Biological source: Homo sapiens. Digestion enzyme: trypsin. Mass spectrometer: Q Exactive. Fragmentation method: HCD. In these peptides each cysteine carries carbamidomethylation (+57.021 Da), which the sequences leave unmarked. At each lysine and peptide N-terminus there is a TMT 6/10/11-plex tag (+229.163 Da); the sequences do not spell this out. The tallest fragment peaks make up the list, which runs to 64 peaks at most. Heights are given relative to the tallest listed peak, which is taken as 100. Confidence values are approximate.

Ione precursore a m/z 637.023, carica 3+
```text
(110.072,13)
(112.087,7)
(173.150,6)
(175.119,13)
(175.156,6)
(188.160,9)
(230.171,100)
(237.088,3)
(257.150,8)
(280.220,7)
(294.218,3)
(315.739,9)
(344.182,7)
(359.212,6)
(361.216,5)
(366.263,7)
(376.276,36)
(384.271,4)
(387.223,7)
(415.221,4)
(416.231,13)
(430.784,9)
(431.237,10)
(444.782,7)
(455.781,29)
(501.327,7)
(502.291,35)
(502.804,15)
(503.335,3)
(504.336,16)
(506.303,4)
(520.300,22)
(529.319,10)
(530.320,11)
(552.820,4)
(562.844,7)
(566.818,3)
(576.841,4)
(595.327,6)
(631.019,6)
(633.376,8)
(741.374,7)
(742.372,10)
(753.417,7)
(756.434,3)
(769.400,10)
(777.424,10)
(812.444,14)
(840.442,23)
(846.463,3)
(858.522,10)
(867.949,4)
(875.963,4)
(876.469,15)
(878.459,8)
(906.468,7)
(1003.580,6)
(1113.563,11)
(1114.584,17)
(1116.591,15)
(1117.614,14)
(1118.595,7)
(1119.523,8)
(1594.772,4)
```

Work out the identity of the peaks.
230.171 tag ion | 376.276 y1+ | 502.291 b5++ | 504.336 y2+ | 777.424 y5+ | 633.376 y3+ | 906.468 y6+ | 444.782 b4++ | 1003.580 b5+ | 595.327 b7++ | 631.019 precursor-H2O+++ | 566.818 b6++ | 294.218 b1++

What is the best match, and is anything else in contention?
KATEDEGSEQK (0.99)

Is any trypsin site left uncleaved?
1, located after K1.

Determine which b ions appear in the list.
b1, b4, b5, b6 and b7.

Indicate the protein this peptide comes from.
Antithrombin-III (SERPINC1, P01008), residues 61 to 71.